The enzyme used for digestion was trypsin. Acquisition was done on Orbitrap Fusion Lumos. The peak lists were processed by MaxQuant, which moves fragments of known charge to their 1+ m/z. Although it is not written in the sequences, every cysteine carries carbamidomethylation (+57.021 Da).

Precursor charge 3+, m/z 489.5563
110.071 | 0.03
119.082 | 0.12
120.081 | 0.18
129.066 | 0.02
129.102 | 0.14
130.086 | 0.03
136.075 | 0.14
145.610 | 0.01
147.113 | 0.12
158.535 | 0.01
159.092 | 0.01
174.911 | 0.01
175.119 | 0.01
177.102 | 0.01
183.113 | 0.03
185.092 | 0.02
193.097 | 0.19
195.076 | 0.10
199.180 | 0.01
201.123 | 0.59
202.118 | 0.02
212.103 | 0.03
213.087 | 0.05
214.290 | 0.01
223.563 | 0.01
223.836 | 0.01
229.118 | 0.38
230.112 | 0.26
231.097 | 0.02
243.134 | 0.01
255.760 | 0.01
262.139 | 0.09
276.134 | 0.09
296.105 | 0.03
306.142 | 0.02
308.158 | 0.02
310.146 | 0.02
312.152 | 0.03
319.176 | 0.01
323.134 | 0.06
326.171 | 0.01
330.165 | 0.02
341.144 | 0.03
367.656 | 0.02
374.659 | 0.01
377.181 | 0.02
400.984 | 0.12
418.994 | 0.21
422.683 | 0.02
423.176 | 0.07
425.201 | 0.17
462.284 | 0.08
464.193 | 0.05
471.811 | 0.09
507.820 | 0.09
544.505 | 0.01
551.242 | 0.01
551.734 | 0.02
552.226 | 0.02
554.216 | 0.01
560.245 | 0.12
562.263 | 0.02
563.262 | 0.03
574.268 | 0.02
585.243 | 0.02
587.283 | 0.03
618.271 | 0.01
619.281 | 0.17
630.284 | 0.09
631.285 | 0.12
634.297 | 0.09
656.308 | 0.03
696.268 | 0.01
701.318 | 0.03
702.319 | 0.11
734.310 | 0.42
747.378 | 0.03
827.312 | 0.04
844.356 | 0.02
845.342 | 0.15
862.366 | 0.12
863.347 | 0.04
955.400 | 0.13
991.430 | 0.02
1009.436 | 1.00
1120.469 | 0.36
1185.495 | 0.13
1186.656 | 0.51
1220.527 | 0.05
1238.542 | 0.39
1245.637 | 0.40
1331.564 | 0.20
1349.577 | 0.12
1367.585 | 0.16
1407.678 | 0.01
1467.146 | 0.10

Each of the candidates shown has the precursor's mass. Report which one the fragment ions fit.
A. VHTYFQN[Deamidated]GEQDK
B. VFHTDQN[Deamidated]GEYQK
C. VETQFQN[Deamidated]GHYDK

The answer is C.

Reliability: near certain, 99%
Fragment ions:
147.113: y1
262.139: y2
425.201: y3
562.263: y4
619.281: y5
310.146: y5 2+
734.310: y6
367.656: y6 2+
862.366: y7
1009.436: y8
1238.542: y10
1367.585: y11
229.118: b2
330.165: b3
129.102: y1-H2O
130.086: y1-NH3
844.356: y7-H2O
845.342: y7-NH3
422.683: y7-H2O 2+
423.176: y7-NH3 2+
991.430: y8-H2O
1120.469: y9-NH3
560.245: y9-H2O 2+
1220.527: y10-H2O
1349.577: y11-H2O
312.152: b3-H2O
587.283: b5-H2O
201.123: a2
202.118: internal-TQ-CO
212.103: internal-TQ-H2O
213.087: internal-ET-H2O
230.112: internal-TQ
231.097: internal-ET
276.134: internal-QF
377.181: internal-TQF
110.071: imm. H
120.081: imm. F
136.075: imm. Y